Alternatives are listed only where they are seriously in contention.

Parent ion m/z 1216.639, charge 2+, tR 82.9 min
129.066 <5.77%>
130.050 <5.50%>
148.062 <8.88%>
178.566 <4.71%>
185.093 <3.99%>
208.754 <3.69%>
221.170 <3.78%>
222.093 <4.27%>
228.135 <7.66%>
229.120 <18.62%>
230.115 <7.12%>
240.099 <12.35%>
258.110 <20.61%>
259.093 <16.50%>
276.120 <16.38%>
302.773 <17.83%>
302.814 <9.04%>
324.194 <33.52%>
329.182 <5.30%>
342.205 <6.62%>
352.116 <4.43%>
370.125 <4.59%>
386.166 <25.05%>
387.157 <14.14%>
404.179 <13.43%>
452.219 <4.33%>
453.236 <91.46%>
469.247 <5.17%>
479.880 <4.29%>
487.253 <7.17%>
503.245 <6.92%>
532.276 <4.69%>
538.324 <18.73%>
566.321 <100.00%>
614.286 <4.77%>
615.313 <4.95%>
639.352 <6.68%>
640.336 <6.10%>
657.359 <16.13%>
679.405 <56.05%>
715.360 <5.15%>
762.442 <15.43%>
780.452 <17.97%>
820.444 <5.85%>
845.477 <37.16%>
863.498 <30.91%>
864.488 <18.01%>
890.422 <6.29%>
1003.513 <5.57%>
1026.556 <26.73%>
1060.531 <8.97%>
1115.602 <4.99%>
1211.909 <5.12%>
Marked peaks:
y1-H2O: 130.05
y1: 148.06
internal QV: 228.14
internal VE: 229.12
internal TQ: 230.12
y2-H2O: 258.11
y2-NH3: 259.09
y2: 276.12
b3: 324.19
internal TQV: 329.18
internal IVE: 342.21
y3-H2O: 386.17
y3-NH3: 387.16
y3: 404.18
b4: 453.24
y4: 503.25
a5: 538.32
b5: 566.32
y5-NH3: 614.29
b6: 679.41
b7-H2O: 762.44
b7: 780.45
b8-H2O: 863.50
y8: 890.42
y9: 1003.51
b9-H2O: 1026.56
y10: 1060.53
b10: 1115.60
Putative IDs:
* [Gln->pyro-Glu]-QIVEILTTYASAVGIGTTQVQQE (0.99)
Modifications: cyclisation to pyroglutamate on the N-terminus | Elemental formula: C107H174N26O38 | Explained intensity: 74% | Cleavages seen: 13 of 22 | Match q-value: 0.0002 | From protein: MICOS complex subunit MIC60 (Immt, A0A8I6A9C1) | Species: Rattus norvegicus | Residues whose order the peaks leave open: Q1-V3, T8-A10, S11-V13, G16-Q19

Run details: Species listed for the study: Mus musculus and Rattus norvegicus. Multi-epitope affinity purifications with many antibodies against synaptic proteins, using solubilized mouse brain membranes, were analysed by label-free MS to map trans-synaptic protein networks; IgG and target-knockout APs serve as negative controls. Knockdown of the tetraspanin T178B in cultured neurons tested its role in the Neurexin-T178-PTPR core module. Protease used: trypsin. Note that fragmentation was by HCD.